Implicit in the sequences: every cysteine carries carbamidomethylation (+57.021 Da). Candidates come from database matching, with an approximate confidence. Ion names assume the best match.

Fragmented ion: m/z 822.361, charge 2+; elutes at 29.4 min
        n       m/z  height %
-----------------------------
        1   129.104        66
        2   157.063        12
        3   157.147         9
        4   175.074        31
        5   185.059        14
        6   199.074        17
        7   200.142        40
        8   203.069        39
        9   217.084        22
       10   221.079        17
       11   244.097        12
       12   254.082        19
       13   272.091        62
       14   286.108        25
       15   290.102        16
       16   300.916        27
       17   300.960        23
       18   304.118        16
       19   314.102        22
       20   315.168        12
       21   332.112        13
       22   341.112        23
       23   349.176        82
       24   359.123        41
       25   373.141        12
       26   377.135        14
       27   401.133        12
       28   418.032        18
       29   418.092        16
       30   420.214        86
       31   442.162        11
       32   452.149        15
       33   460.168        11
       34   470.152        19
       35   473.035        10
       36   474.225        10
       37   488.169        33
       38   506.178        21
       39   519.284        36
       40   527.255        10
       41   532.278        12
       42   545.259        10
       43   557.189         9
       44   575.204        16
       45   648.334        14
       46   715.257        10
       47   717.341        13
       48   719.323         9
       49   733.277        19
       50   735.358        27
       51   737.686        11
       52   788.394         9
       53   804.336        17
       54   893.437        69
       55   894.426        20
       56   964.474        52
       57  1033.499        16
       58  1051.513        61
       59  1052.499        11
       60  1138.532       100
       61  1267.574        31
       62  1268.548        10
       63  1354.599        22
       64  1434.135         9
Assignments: y2+ at 221.079 | y3+ at 349.176 | y4+ at 420.214 | y5+ at 519.284 | y6+ at 648.334 | y7+ at 735.358 | y9+ at 893.437 | y10+ at 964.474 | y11+ at 1051.513 | y12+ at 1138.532 | y13+ at 1267.574 | y14+ at 1354.599 | b2+ at 203.069 | b3+ at 290.102 | b4+ at 377.135 | b5+ at 506.178 | y10-NH3++ at 474.225 | y11-H2O+ at 1033.499 | b2-H2O+ at 185.059 | b3-H2O+ at 272.091 | b4-H2O+ at 359.123 | b5-H2O+ at 488.169 | b6-H2O+ at 575.204 | b8-H2O+ at 733.277 | a2+ at 175.074 | internal SE-H2O at 199.074 | internal AK at 200.142 | internal SE at 217.084 | internal SSE-H2O at 286.108 | internal SSE at 304.118 | internal AKD at 315.168
Top hit: DSSSESSAASSEVAKDS (0.99)
Formula: C62H102N18O34; Matched intensity: 68%; Bonds covered: 13 of 16; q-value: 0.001; Protein match: Extracellular electron transfer flavoprotein PplA (pplA, A0AAW9K6Z1); Position in protein: 31-47; Organism: Carnobacterium maltaromaticum; Precursor neutral mass: 1642.707 Da; Specificity: one end was not made by the enzyme; Order not fixed by the main ion series: D1-S2, A9-S10, D16-S17

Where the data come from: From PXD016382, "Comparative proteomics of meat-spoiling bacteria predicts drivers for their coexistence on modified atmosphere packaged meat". Sample conditions: material: bacterial cells; medium: meat simulation medium; time: exponential growth phase. Protease: trypsin. The peptide ions were fragmented by HCD; the mass spectrometer was Q Exactive HF-X.